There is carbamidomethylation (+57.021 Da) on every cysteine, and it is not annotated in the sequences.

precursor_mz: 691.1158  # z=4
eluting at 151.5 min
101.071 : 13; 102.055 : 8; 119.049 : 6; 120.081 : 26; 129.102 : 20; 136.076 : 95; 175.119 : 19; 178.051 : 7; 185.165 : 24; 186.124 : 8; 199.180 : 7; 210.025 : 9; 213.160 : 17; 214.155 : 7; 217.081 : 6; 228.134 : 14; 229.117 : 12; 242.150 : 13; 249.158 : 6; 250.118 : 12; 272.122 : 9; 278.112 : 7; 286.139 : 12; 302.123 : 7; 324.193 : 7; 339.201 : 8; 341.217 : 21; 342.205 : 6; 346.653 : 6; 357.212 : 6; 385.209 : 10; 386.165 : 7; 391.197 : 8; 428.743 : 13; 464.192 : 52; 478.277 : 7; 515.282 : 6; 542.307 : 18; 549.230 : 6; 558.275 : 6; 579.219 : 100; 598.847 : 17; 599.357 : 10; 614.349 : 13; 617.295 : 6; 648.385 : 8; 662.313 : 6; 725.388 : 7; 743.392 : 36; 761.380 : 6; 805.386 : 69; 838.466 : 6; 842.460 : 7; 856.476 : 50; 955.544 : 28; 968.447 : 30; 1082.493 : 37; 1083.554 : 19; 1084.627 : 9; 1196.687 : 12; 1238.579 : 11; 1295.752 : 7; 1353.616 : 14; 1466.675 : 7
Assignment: LGKSEVELVQLVIDGVNYLIDCER
Confidence: 99%
Molecular formula: C121H201N31O40S
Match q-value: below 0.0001
Protein: Creatine kinase U-type, mitochondrial (Ckmt1, P30275)
Location: 376-399
Organism: Mus musculus
Order not fixed by the main ion series: L1-E5, G15-V16, C22-E23
Marked peaks:
- 175.119: y(1)
- 464.192: y(3)
- 579.219: y(4)
- 346.653: y(5)++
- 805.386: y(6)
- 968.447: y(7)
- 1082.493: y(8)
- 1238.579: y(10)
- 1353.616: y(11)
- 515.282: b(5)
- 614.349: b(6)
- 743.392: b(7)
- 856.476: b(8)
- 428.743: b(8)++
- 955.544: b(9)
- 478.277: b(9)++
- 542.307: b(10)++
- 1196.687: b(11)
- 598.847: b(11)++
- 1295.752: b(12)
- 648.385: b(12)++
- 725.388: b(7)-H2O
- 838.466: b(8)-H2O
- 185.165: internal LV-CO
- 186.124: internal GK
- 213.160: internal LV
- 214.155: internal QL-CO
- 217.081: internal SE
- 228.134: internal VQ
- 229.117: internal EV
- 242.150: internal QL
- 250.118: internal NY-CO
- 272.122: internal DGV
- 278.112: internal NY
- 286.139: internal IDG
- 324.193: internal VEL-H2O
- 341.217: internal LVQ
- 342.205: internal VEL
- 385.209: internal VIDG
- 386.165: internal DGVN
- 391.197: internal NYL
- 101.071: imm Q
- 102.055: imm E
- 136.076: imm Y

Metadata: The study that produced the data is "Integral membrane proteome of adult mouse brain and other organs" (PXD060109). Taxonomy: Mus musculus. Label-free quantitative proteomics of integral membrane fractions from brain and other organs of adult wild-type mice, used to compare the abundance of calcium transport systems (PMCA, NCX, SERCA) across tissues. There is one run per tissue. Proteolysis: trypsin.